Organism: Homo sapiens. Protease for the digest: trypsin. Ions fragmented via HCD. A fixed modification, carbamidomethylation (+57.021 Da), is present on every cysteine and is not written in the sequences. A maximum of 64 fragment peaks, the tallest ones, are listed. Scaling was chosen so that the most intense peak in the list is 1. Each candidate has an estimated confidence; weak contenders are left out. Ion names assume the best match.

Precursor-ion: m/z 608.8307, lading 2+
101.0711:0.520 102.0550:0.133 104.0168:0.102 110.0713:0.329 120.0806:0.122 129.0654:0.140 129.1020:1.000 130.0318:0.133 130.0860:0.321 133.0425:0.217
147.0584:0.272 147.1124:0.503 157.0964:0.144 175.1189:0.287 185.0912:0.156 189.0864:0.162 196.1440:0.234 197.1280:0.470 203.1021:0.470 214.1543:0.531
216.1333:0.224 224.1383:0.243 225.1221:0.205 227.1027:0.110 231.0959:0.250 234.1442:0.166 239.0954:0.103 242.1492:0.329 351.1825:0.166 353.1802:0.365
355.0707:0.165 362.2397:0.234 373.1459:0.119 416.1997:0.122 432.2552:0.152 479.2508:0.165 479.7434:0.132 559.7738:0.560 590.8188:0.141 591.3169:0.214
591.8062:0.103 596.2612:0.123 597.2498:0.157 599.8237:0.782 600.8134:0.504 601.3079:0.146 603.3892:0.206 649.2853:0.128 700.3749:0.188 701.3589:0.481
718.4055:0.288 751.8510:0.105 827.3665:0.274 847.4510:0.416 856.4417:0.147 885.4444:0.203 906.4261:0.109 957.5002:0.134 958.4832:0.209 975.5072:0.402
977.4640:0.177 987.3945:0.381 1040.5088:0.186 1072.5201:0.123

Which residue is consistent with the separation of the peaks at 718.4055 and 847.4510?
It works out to 129.0455, which fits glutamate (E) (residue mass 129.0426).

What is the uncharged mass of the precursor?
Take the m/z, subtract 1.00728, multiply what remains by 2, and you get 1215.647 Da.

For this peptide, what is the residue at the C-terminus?
The residue is lysine (K).

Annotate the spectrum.
| m/z | ion |
|---|---|
| 147.1124 | y1 |
| 362.2397 | y3 |
| 718.4055 | y6 |
| 847.4510 | y7 |
| 975.5072 | y8 |
| 242.1492 | b2 |
| 129.1020 | y1-H2O |
| 130.0860 | y1-NH3 |
| 957.5002 | y8-H2O |
| 958.4832 | y8-NH3 |
| 479.2508 | y8-H2O++ |
| 479.7434 | y8-NH3++ |
| 224.1383 | b2-H2O |
| 225.1221 | b2-NH3 |
| 353.1802 | b3-NH3 |
| 596.2612 | b5-H2O |
| 597.2498 | b5-NH3 |
| 101.0711 | a1 |
| 214.1543 | a2 |
| 599.8237 | precursor-H2O++ |
| 102.0550 | imm(E) |

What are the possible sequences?
QLQEDLQSKK
ID confidence: secure

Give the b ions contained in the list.
b2.

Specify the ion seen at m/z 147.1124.
Identity of m/z 147.1124: y1 - the last residue (K), charge 1+.

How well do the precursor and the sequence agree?
From the calculated m/z, 608.8302, an error of +0.8 ppm follows.

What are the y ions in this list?
y1, y3, y6, y7 and y8.